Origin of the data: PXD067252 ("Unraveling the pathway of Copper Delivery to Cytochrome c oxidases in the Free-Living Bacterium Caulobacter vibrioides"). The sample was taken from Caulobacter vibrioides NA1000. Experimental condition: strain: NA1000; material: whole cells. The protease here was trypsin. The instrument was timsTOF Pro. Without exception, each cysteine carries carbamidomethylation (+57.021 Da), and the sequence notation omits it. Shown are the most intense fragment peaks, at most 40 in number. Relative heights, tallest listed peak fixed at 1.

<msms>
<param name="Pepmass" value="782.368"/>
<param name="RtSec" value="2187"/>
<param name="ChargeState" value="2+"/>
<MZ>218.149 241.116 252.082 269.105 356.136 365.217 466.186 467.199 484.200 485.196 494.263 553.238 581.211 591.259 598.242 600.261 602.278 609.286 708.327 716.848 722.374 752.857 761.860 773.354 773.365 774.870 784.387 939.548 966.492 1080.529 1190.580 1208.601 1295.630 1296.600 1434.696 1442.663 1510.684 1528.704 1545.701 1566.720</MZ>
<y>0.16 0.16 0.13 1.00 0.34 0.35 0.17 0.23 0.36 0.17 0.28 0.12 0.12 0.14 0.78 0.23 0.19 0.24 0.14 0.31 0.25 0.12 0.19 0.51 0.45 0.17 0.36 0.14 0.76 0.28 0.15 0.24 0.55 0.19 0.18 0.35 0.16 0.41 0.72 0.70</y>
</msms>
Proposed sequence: MHSQNPFLDEFAK (99%)
Modified residues: none | Molecular formula: C70H102N18O21S | Theoretical neutral mass: 1562.7188 Da | Matched intensity: 63% | Backbone bonds with an ion: 10 of 12 | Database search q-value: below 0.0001 | From protein: BMFP membrane fusogenic protein (CCNA_00526, A0A0H3C618) | Neutral mass: 1562.721 Da | Order not fixed by the main ion series: P6-F7, A12-K13
Assigned peaks: [(218.149, "y2"), (241.116, "a2"), (269.105, "b2"), (356.136, "b3"), (365.217, "y3"), (466.186, "b4-H2O"), (467.199, "internal HSQN"), (484.200, "b4"), (494.263, "y4"), (581.211, "b5-NH3"), (591.259, "b10-H2O(2+)"), (598.242, "b5"), (600.261, "b10(2+)"), (602.278, "internal PFLDE"), (609.286, "y5"), (708.327, "y12-NH3(2+)"), (716.848, "y12(2+)"), (722.374, "y6"), (773.365, "p-H2O(2+)"), (966.492, "y8"), (1080.529, "y9"), (1190.580, "y10-H2O"), (1208.601, "y10"), (1295.630, "y11")]